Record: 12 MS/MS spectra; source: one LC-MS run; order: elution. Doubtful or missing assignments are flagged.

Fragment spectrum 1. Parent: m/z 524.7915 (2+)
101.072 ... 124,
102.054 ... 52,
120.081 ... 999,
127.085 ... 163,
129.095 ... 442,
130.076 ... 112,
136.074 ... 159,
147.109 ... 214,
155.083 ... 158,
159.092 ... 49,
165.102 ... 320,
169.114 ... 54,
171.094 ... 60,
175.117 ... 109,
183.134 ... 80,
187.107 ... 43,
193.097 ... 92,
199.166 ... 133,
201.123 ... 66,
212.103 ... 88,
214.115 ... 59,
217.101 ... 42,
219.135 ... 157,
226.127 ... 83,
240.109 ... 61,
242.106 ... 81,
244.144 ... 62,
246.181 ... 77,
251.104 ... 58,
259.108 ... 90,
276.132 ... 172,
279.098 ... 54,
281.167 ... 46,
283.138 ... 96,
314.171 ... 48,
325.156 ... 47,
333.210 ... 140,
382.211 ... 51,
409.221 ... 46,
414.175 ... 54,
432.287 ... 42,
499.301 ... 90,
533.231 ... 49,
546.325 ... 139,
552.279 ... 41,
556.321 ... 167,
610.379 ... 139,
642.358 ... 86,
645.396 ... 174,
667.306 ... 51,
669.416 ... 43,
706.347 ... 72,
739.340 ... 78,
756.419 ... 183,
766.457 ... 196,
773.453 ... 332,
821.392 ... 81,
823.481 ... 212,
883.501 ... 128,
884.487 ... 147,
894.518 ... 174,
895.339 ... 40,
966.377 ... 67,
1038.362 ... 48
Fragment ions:
- y2, 246.181
- y3, 333.210
- y4, 432.287
- y5, 546.325
- y6, 645.396
- y7, 773.453
- b2, 276.132
- y7-NH3, 756.419
- y8-H2O, 883.501
- y8-NH3, 884.487
- b2-NH3, 259.108
- imm. Q, 101.072
- imm. F, 120.081
Call: FQQVNVSVK [high]
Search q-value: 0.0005 | Neutral mass: 1047.568 Da

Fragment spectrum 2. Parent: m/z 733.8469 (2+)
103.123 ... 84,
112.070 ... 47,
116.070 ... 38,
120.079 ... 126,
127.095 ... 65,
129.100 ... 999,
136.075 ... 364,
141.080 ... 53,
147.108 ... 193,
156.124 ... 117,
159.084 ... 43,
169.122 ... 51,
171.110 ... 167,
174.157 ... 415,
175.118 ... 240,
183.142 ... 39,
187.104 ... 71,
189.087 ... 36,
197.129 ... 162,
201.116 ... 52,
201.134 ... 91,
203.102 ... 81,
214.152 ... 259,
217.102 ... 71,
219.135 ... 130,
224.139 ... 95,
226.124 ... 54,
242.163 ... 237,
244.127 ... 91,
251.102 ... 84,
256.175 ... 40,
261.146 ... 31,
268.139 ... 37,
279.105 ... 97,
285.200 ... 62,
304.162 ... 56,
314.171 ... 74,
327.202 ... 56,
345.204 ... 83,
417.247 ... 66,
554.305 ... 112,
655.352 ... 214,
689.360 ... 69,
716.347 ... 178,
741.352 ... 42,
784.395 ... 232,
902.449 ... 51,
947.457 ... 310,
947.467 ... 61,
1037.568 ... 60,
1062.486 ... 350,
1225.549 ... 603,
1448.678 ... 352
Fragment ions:
- y1, 175.118
- y2, 304.162
- y3, 417.247
- y4, 554.305
- y5, 655.352
- y6, 784.395
- y7, 947.457
- y8, 1062.486
- y9, 1225.549
- b2-H2O, 224.139
- imm. Y, 136.075
Call: QLYDYETHLER [high]
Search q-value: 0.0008 | Neutral mass: 1465.679 Da

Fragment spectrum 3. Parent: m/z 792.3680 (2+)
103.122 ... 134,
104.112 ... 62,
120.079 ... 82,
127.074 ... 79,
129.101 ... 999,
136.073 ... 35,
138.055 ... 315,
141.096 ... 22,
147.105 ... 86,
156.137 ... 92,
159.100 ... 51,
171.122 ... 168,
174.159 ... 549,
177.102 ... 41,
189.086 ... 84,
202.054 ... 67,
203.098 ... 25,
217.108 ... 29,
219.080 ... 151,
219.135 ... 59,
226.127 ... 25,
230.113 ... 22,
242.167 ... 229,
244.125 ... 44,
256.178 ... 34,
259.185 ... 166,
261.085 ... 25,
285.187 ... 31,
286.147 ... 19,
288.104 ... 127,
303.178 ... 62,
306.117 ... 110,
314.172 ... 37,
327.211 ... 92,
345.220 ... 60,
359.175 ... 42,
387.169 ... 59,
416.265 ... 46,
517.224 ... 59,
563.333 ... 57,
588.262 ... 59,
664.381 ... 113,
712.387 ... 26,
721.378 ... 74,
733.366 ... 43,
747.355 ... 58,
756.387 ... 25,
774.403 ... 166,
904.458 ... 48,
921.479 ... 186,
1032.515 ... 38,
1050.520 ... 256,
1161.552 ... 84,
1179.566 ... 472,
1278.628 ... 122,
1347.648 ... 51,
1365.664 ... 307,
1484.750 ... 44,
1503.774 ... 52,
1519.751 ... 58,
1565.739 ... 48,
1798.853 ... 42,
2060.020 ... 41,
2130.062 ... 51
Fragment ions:
- y2, 303.178
- y3, 416.265
- y4, 563.333
- y5, 664.381
- y7, 921.479
- y8, 1050.520
- y9, 1179.566
- y10, 1278.628
- y11, 1365.664
- b2, 219.080
- y2-NH3, 286.147
- y7-NH3, 904.458
- y8-H2O, 1032.515
- y9-H2O, 1161.552
- y11-H2O, 1347.648
- b3-H2O, 288.104
- b4-H2O, 387.169
- imm. F, 120.079
Call: AM[Oxidation]SVEEQETFIQR [fairly high]
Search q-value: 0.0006 | Neutral mass: 1582.721 Da

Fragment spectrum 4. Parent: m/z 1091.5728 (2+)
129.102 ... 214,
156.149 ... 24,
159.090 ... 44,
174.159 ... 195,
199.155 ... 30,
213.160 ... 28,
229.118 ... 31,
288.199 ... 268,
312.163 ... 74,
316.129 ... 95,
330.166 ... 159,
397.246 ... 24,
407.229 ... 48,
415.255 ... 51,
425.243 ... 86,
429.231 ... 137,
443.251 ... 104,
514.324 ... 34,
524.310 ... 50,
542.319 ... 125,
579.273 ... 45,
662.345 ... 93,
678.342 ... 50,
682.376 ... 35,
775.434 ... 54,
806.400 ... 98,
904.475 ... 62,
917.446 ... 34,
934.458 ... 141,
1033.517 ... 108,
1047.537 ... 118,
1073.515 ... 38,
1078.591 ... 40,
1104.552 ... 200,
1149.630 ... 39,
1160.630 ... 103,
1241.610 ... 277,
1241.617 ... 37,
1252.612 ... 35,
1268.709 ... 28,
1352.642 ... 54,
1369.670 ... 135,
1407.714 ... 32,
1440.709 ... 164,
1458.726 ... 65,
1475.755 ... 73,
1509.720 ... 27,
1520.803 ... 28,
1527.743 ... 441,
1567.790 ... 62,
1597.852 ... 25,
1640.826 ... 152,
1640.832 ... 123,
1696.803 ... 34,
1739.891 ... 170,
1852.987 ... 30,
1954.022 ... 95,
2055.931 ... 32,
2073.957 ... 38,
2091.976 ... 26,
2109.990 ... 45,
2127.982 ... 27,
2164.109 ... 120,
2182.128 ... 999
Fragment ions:
- y2, 288.199
- y6, 662.345
- y7, 775.434
- y8, 904.475
- y9, 1033.517
- y10, 1104.552
- y11, 1241.610
- y12, 1369.670
- y13, 1440.709
- y14, 1527.743
- y15, 1640.826
- y16, 1739.891
- y17, 1852.987
- y18, 1954.022
- b2, 229.118
- b3, 330.166
- b4, 443.251
- b5, 542.319
- b10, 1078.591
- b11, 1149.630
- b13, 1407.714
- b14, 1520.803
- y12-NH3, 1352.642
- y14-H2O, 1509.720
- b4-H2O, 425.243
- b5-H2O, 524.310
- a4, 415.255
- a5, 514.324
- prec, 2182.128
- internal-IV, 213.160
Call: IDTIVISAQHAEEISTADLR [high]
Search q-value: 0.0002 | Neutral mass: 2181.131 Da

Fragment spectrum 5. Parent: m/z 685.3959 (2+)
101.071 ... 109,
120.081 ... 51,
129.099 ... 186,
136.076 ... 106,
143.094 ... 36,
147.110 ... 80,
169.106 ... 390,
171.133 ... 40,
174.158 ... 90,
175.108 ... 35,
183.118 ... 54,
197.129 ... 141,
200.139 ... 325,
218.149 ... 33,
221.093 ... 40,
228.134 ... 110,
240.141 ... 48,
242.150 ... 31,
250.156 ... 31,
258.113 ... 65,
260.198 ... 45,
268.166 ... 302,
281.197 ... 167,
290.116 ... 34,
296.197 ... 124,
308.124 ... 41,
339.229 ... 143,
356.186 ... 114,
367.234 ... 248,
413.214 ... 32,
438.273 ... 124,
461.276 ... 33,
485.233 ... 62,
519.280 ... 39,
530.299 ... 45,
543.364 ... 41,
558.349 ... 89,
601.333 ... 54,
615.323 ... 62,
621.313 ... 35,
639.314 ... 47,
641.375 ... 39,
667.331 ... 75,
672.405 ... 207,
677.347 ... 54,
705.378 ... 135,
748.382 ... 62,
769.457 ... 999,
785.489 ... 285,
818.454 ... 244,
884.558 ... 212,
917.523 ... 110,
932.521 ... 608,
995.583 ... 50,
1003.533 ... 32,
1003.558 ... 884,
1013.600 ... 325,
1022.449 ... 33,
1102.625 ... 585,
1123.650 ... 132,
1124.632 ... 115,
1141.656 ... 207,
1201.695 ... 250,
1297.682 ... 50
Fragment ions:
- y5, 543.364
- y6, 672.405
- y7, 769.457
- y8, 932.521
- y9, 1003.558
- y10, 1102.625
- y11, 1201.695
- b3, 268.166
- b4, 367.234
- b5, 438.273
- b6, 601.333
- b11, 1124.632
- b3-H2O, 250.156
- internal-PV, 197.129
- internal-PVV, 296.197
- internal-PVVAY, 530.299
- imm. Y, 136.076
Call: APVVAYPELIAAR [high]
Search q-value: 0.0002 | Neutral mass: 1368.777 Da
Likely co-fragmented peptide: NLQEVLNGQIIK [z=2] - b2 228.134, y2 260.198, b4 485.233, y7 785.489, y8 884.558, y9 1013.600, y10 1141.656

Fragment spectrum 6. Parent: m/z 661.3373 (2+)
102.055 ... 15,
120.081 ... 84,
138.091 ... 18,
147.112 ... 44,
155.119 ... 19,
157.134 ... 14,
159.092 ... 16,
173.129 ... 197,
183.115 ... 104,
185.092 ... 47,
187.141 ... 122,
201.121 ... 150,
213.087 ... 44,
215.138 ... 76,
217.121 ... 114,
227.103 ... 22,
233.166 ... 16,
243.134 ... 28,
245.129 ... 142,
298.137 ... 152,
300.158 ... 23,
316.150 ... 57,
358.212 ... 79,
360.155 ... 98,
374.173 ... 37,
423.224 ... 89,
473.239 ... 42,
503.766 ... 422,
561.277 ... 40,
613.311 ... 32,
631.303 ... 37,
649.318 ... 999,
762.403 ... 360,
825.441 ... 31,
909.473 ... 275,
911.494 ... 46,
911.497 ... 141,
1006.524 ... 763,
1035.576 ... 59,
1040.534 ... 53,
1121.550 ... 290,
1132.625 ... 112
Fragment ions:
- y1, 147.112
- y3, 423.224
- y5, 649.318
- y6, 762.403
- y7, 909.473
- y8, 1006.524
- y8(2+), 503.766
- y9, 1121.550
- y9(2+), 561.277
- b2, 201.121
- b3, 316.150
- y5-H2O, 631.303
- b2-H2O, 183.115
- b3-H2O, 298.137
- a2, 173.129
- internal-DP-CO, 185.092
- internal-DP, 213.087
- internal-PE, 227.103
- internal-PF, 245.129
- internal-PFL, 358.212
- internal-DPF, 360.155
- internal-PEF, 374.173
- internal-DPFL, 473.239
- imm. E, 102.055
- imm. F, 120.081
Call: VTDPFLPEFEK [high]
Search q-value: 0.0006 | Neutral mass: 1320.660 Da

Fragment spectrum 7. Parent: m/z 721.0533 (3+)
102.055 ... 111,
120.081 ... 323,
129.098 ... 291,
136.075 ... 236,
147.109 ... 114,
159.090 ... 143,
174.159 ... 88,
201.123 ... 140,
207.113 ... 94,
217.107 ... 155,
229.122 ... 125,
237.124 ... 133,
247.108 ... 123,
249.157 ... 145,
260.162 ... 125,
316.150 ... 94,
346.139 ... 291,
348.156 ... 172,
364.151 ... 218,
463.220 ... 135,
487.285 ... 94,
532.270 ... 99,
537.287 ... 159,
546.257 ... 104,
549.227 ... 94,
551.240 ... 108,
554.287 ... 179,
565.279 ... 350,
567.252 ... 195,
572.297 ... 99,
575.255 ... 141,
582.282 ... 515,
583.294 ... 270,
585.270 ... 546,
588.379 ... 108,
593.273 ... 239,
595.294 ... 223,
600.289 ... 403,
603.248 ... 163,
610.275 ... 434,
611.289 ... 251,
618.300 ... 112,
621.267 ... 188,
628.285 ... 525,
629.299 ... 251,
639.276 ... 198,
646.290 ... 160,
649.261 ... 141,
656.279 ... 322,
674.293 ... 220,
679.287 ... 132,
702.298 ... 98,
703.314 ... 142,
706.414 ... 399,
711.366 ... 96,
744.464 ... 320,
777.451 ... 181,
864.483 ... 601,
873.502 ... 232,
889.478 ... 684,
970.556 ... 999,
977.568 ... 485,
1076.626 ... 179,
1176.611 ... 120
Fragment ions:
- y5, 588.379
- y7, 744.464
- y8, 873.502
- y9, 970.556
- a2, 249.157
- imm. E, 102.055
- imm. Y, 136.075
Call: YIQTDQTLDIPEGVTVQIK [low]
Neutral mass: 2160.138 Da

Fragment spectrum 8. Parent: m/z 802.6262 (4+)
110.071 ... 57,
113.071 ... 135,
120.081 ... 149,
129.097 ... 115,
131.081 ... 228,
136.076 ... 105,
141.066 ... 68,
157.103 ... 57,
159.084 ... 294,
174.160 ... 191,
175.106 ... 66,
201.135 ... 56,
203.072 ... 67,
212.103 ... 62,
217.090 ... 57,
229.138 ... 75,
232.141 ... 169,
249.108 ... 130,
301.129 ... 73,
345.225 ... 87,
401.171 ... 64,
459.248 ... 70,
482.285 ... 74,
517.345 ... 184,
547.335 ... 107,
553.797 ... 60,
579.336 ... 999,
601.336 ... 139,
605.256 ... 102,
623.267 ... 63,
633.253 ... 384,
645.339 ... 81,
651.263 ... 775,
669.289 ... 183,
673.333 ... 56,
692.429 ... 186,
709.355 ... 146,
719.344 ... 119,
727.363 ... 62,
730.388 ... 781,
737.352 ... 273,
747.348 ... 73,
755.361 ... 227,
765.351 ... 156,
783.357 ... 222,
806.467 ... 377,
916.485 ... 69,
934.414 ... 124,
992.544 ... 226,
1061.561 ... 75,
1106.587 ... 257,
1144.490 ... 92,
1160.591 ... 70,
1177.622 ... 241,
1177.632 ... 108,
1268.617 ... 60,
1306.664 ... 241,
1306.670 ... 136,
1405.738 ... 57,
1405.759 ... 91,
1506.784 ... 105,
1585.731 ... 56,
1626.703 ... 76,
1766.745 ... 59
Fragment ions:
- y2, 232.141
- y3, 345.225
- y4, 482.285
- y5, 579.336
- y7, 806.467
- y8, 992.544
- y9, 1106.587
- y9(2+), 553.797
- y10, 1177.622
- y11, 1306.664
- y12, 1405.738
- y13, 1506.784
- y10-NH3, 1160.591
- b2-H2O, 141.066
- a2, 131.081
- imm. H, 110.071
- imm. F, 120.081
- imm. Y, 136.076
Call: GTSDDTFYDHYSQLATVEANWNLPHLGR [fairly high]
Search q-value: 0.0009 | Neutral mass: 3206.476 Da

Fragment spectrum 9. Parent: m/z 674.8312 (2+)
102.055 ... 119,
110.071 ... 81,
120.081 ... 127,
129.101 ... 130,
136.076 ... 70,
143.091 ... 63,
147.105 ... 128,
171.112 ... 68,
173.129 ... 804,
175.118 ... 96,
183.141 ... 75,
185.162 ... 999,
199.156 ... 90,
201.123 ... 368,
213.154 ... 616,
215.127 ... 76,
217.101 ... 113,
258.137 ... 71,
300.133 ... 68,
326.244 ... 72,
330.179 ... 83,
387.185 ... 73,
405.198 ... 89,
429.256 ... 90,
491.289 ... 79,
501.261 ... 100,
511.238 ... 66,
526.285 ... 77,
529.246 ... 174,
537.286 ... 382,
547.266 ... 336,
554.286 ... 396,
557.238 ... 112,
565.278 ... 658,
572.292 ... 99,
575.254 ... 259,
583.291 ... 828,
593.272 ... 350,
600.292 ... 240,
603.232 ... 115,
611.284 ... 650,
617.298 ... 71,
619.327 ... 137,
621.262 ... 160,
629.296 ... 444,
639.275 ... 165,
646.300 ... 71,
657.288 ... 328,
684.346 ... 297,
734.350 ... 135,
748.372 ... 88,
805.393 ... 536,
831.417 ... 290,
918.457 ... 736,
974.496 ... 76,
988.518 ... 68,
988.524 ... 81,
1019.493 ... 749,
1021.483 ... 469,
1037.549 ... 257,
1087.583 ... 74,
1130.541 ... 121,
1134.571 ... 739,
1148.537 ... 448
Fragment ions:
- y1, 175.118
- y4, 583.291
- y5, 684.346
- y6, 831.417
- y7, 918.457
- y8, 1019.493
- y9, 1148.537
- b2, 201.123
- y9-H2O, 1130.541
- a2, 173.129
- imm. E, 102.055
- imm. F, 120.081
Call: SLETSFTNFFR [high]
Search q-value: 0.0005 | Neutral mass: 1347.648 Da

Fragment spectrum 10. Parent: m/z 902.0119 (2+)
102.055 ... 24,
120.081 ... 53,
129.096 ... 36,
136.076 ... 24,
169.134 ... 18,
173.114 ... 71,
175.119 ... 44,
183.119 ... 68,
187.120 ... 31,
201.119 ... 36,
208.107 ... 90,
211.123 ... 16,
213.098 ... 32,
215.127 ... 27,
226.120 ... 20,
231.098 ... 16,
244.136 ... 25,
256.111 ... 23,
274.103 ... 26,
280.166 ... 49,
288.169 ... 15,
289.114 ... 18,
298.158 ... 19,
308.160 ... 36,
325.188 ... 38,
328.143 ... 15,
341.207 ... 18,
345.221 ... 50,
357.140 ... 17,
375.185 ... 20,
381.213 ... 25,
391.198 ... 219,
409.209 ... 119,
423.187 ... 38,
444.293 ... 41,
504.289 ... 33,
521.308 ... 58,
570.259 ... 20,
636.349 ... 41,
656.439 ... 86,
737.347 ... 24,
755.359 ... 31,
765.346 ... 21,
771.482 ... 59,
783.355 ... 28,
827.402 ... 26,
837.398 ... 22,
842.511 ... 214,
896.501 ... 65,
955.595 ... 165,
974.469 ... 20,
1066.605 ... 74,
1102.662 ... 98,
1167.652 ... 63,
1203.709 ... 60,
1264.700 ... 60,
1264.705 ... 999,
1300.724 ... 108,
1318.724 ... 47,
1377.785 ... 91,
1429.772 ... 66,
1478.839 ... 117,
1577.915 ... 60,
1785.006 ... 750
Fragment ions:
- y1, 175.119
- y5, 636.349
- y7, 896.501
- y9, 1066.605
- y10, 1167.652
- y11, 1264.705
- y12, 1377.785
- y13, 1478.839
- y14, 1577.915
- b2, 226.120
- b3, 325.188
- b2-H2O, 208.107
- b3-NH3, 308.160
- b4-NH3, 409.209
- b5-H2O, 521.308
- imm. F, 120.081
Call: QPVTLPTGLFIFNSIR [high]
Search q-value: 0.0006 | Neutral mass: 1802.009 Da

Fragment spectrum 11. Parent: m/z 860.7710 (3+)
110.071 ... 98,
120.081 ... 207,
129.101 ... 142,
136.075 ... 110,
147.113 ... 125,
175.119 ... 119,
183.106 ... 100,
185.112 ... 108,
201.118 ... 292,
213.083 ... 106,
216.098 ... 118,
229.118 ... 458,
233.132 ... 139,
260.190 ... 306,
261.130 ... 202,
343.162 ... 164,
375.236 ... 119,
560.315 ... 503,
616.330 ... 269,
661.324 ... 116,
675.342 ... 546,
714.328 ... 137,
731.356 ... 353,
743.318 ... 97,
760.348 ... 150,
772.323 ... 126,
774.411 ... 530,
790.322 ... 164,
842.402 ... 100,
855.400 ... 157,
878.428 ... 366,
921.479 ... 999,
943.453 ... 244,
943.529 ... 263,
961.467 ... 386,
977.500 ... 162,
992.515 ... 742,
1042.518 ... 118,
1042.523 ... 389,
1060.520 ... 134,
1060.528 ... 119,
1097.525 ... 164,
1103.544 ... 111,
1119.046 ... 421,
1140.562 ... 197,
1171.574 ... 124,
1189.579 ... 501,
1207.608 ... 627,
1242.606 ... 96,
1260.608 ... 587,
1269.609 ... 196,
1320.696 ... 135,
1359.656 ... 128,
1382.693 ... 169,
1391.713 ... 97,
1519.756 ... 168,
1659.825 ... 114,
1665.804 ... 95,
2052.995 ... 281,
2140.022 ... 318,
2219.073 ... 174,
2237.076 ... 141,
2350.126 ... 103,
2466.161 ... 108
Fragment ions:
- y1, 175.119
- y3, 375.236
- y5, 560.315
- y6, 675.342
- y7, 774.411
- y8, 921.479
- y9, 992.515
- y11, 1207.608
- y12, 1320.696
- b2, 261.130
- b6, 661.324
- b9, 961.467
- b10, 1060.528
- b11, 1189.579
- b12, 1260.608
- b16, 1659.825
- y10-NH3, 1103.544
- b8-H2O, 842.402
- b9-H2O, 943.453
- b10-H2O, 1042.523
- b11-H2O, 1171.574
- b12-H2O, 1242.606
- a2, 233.132
- internal-SQ, 216.098
- internal-VE, 229.118
- imm. F, 120.081
Call: M[Oxidation]LGLTEAQTVEALSQAFVDGQSLR [high]
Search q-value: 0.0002 | Neutral mass: 2579.291 Da

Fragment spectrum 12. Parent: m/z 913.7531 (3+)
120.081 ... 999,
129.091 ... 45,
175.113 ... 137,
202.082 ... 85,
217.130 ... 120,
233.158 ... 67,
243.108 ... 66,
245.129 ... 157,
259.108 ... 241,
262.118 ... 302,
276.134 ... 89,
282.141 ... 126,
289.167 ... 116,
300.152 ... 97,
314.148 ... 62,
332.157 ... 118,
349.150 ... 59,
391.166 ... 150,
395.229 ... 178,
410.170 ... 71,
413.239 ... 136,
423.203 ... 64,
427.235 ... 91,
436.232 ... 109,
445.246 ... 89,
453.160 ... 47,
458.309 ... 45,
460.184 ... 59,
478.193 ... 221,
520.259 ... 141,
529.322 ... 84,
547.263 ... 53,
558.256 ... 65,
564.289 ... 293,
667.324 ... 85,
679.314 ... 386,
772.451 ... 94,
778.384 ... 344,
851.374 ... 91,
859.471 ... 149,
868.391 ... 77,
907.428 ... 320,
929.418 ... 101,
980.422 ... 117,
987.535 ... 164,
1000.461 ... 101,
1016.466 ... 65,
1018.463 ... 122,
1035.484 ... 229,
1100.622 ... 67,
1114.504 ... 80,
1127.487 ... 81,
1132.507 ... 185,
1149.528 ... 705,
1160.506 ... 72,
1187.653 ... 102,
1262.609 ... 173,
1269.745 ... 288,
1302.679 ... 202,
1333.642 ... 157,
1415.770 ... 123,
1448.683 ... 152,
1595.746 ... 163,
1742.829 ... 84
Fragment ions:
- y2, 289.167
- y3, 436.232
- y4, 564.289
- y5, 679.314
- y6, 778.384
- y7, 907.428
- y8, 1035.484
- y9, 1149.528
- y10, 1262.609
- y11, 1333.642
- y11(2+), 667.324
- y12, 1448.683
- y13, 1595.746
- y14, 1742.829
- b3, 391.166
- b4, 478.193
- y4-NH3, 547.263
- y8-NH3, 1018.463
- y9-NH3, 1132.507
- y16-H2O(2+), 1000.461
- b2-H2O, 259.108
- b4-H2O, 460.184
- b7-H2O, 851.374
- b8-NH3, 980.422
- b9-NH3, 1127.487
- internal-NS, 202.082
- internal-NQ, 243.108
- internal-PF, 245.129
- internal-FN, 262.118
- internal-FQ, 276.134
- internal-FNS, 349.150
- internal-FFD, 410.170
- internal-FFQ, 423.203
- internal-PFFQ, 520.259
- imm. F, 120.081
Call: [Acetyl]-SFNSPFFQFFDAINQEVDQFNR [high]
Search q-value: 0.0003 | Neutral mass: 2738.237 Da

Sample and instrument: Peptides were generated by digestion with trypsin.